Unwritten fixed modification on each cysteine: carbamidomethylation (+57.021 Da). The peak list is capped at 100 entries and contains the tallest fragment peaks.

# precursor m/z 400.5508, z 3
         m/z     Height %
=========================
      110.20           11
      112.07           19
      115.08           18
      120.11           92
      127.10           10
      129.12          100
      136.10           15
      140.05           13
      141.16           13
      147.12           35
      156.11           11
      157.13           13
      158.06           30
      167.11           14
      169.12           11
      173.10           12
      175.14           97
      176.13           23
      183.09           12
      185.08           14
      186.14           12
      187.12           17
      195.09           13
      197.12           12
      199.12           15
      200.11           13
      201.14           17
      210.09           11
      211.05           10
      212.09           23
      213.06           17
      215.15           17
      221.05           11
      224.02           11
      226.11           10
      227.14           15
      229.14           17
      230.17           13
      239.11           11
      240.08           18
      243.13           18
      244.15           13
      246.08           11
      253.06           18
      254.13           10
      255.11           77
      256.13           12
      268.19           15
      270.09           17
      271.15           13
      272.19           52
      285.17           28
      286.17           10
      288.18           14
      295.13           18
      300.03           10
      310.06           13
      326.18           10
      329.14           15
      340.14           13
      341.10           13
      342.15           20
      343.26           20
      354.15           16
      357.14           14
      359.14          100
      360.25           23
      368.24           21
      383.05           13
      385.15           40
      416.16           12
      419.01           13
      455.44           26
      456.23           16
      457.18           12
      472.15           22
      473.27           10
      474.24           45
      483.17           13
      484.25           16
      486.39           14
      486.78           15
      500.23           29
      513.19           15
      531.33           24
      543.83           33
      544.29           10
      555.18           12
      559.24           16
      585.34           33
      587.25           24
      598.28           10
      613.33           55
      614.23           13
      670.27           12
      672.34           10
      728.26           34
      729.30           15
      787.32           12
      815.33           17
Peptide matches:
* IDRVEIDSPR (confident)
Modifications: none
Theoretical neutral mass: 1198.6306 Da
Share of listed intensity explained: 34%
Source protein: DNA topoisomerase 4 subunit A (parC, P0AFI3)
Residues: 734-743
Organism: Escherichia coli
Order taken from the database: none
What each peak is: y1-H2O at 157.13, y1-NH3 at 158.06, y1 at 175.14, a2 at 201.14, b2 at 229.14, y2-NH3 at 255.11, y2 at 272.19, y3-NH3 at 342.15, y3 at 359.14, y3 isotope at 360.25, b3 at 385.15, y4 at 474.24, b4 at 484.25, y8²⁺ at 486.39, y9²⁺ at 543.83, y5 at 587.25, b5 at 613.33, b5 isotope at 614.23, y7 at 815.33

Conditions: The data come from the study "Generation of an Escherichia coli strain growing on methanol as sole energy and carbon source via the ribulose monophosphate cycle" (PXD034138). Species: Escherichia coli. Sample details: material: cells. The digestion used trypsin. The mass spectrometer used for acquisition was Orbitrap Fusion Lumos. Fragment tolerance: 0.5 m/z.